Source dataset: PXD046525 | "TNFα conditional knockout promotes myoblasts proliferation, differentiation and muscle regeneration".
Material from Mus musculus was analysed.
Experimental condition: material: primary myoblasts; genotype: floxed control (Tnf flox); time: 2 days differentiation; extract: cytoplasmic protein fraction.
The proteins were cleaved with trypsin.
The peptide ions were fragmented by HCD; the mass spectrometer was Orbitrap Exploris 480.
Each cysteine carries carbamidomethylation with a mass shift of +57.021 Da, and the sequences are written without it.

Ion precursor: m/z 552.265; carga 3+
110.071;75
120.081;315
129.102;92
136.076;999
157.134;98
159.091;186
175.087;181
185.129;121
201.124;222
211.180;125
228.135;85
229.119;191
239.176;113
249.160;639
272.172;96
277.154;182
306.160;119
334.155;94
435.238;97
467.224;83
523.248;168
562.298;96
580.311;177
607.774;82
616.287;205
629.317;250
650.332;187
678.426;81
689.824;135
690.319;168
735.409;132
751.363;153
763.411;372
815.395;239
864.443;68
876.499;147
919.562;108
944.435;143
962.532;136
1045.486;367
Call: YLFWTEWGHYPR (prob. 99%)
Molecular formula: C83H103N19O18 | Calculated monoisotopic mass: 1653.7728 Da | Bonds covered: 8 of 11 | Protein: Prolow-density lipoprotein receptor-related protein 1 (Lrp1, Q91ZX7) | Residues: 2022-2033 | Residues whose order the peaks leave open: Y1-L2, G8-H9, P11-R12
What each peak is: 110.071 [imm H]; 120.081 [imm F]; 136.076 [imm Y]; 159.091 [imm W]; 249.160 [a2]; 272.172 [y2]; 277.154 [b2]; 306.160 [int(FW-28)]; 334.155 [int(FW)]; 435.238 [y3]; 523.248 [y8^2]; 607.774 [y9-17^2]; 616.287 [y9^2]; 629.317 [y5]; 689.824 [y10^2]; 690.319 [y10^2 13C]; 815.395 [y6]; 944.435 [y7]; 1045.486 [y8]